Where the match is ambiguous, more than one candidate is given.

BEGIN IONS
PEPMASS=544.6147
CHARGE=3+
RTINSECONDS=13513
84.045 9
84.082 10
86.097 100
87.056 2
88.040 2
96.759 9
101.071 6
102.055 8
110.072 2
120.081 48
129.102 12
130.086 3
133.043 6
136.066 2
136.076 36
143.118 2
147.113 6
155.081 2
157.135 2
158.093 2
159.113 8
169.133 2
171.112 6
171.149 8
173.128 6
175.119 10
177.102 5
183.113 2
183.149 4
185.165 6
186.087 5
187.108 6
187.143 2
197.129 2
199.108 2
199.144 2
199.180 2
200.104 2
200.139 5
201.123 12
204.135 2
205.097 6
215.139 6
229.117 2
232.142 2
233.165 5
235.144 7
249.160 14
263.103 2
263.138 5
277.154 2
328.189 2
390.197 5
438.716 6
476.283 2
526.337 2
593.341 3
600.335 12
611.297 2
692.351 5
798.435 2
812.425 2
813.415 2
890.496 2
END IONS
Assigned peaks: 175.119 [y(1)]; 390.197 [y(7)^2]; 438.716 [y(8)^2]; 187.108 [b(2)]; 158.093 [y(1)-NH3]; 812.425 [y(8)-CH4SO]; 159.113 [a(2)]; 328.189 [int. LVD]; 84.045 [immonium E-H2O]; 86.097 [immonium L/I]; 88.040 [immonium D]; 102.055 [immonium E]
Peptide call: SVLVDLEPGTM[+15.9949]DAIR
P(correct): 85%
PTMs: oxidation on M11
Matched intensity: 34%
Bond coverage: 4 of 14
Precursor neutral mass: 1630.822 Da
Residues the ladder does not order: S1-V2, L3-E7, G9-I14

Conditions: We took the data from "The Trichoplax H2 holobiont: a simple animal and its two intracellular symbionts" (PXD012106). The sample under study is from Trichoplax sp. H2. FASP digestion of pooled Trichoplax (10 or 30 animals), 0.8-3 ug peptide, nanoLC 75 cm C18 column with 460 min gradient, Q Exactive Plus. The proteins were cleaved with trypsin. For these spectra the fragmentation method was HCD.